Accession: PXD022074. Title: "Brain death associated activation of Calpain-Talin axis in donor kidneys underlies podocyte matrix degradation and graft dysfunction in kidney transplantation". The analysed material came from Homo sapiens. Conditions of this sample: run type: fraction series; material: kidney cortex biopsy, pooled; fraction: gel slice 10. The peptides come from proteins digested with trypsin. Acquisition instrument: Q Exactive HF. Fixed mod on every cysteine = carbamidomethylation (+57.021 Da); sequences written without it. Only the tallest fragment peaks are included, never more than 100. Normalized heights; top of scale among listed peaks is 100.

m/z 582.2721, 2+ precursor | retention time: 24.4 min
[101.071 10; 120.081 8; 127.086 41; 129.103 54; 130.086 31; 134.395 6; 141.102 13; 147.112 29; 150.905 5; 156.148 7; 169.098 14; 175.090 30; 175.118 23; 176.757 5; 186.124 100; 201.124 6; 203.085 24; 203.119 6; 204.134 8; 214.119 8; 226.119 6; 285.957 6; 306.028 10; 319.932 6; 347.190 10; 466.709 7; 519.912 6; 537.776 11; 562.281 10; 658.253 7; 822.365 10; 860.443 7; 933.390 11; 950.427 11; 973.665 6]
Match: NVQEMSQAEK (prob. 0.99)
Calculated mass: 1162.5288 Da | Mass error: +0.7 ppm | Explained intensity: 52% | Bonds covered: 5 of 9 | Species: Homo sapiens | Precursor neutral mass: 1162.530 Da
Fragment annotation: 147.112 y1, 347.190 y3, 562.281 y5, 822.365 y7, 950.427 y8, 214.119 b2, 129.103 y1-H2O, 130.086 y1-NH3, 933.390 y8-NH3, 466.709 y8-H2O²⁺, 186.124 a2, 101.071 Imm-Q